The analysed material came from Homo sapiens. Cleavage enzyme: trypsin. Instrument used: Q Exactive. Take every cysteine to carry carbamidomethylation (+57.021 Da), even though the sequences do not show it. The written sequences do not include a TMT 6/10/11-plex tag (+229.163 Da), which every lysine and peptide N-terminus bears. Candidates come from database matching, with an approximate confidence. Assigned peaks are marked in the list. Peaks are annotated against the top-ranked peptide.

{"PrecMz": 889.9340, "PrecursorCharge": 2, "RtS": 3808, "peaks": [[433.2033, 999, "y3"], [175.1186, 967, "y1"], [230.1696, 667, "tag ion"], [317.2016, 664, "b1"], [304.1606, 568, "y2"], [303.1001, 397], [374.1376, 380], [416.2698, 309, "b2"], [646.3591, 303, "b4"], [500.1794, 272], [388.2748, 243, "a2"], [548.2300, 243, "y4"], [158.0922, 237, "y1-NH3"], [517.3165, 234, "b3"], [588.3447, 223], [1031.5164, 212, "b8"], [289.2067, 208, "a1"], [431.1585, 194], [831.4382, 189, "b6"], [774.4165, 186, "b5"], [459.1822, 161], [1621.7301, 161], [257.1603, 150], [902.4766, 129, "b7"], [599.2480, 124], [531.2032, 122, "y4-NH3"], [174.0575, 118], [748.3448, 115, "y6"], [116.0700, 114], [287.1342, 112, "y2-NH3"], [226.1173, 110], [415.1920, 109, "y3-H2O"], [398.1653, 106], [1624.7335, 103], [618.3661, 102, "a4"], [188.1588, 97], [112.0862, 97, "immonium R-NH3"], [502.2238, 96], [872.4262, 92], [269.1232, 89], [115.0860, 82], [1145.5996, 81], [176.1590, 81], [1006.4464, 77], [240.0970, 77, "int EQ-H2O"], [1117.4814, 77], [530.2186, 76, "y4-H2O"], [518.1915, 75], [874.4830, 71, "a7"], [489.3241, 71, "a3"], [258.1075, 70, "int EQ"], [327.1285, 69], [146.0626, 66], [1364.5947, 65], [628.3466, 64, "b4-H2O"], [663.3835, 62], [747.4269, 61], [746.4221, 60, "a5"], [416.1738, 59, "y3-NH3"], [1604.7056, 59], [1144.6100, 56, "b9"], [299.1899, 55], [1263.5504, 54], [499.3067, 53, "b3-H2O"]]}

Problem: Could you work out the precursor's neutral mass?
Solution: A neutral mass of 1777.853 Da follows from (m/z − 1.00728) × 2.

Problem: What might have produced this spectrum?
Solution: SVTEQGAELSN(deam)EER - 0.99

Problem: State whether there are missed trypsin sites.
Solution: There are none.

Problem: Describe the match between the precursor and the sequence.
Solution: Calculation gives m/z 889.9339, hence an error of +0.1 ppm.

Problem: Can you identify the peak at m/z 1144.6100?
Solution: Peak m/z 1144.6100 -> b9: the first 9 residues (SVTEQGAEL), charge 1+.